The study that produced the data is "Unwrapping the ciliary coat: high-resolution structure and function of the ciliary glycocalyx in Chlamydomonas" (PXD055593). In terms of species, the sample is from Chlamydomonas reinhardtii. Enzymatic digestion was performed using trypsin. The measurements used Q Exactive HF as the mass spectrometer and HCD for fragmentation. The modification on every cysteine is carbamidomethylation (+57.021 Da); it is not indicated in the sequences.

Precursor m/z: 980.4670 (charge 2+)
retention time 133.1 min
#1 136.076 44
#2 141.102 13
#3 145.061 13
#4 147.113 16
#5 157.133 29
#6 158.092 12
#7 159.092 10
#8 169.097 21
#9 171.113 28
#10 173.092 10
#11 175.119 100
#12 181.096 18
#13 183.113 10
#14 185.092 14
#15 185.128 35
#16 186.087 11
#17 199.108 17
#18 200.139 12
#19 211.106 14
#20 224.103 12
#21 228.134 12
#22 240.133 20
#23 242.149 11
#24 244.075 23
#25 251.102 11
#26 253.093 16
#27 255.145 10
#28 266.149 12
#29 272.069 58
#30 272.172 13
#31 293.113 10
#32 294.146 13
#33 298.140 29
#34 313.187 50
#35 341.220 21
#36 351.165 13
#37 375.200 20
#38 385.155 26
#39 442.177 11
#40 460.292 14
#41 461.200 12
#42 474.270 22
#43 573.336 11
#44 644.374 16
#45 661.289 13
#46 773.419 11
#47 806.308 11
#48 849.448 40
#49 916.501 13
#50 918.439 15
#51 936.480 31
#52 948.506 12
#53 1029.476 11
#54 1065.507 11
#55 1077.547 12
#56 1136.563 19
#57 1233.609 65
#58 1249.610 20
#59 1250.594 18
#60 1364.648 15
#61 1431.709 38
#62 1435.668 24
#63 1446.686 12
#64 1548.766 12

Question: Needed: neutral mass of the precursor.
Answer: With 1.00728 as the proton mass, (m/z − 1.00728) × 2 = 1958.919 Da.

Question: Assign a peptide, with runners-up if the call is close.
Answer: [Gln->pyro-Glu]-QCLGSPTPAEYEAVVAER - secure

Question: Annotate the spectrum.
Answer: y(1) 175.119; y(3) 375.200; y(4) 474.270; y(5) 573.336; y(6) 644.374; y(7) 773.419; y(8) 936.480; y(10) 1136.563; y(11) 1233.609; y(13) 1431.709; b(2) 272.069; b(3) 385.155; b(4) 442.177; y(1)-NH3 158.092; a(2) 244.075; int PAE 298.140; int AVVA 341.220; int PAEY 461.200; imm Y 136.076

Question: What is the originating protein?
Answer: Flagellar associated protein 174 (CHLRE_02g105950v5, A8I439), residues 45 to 62.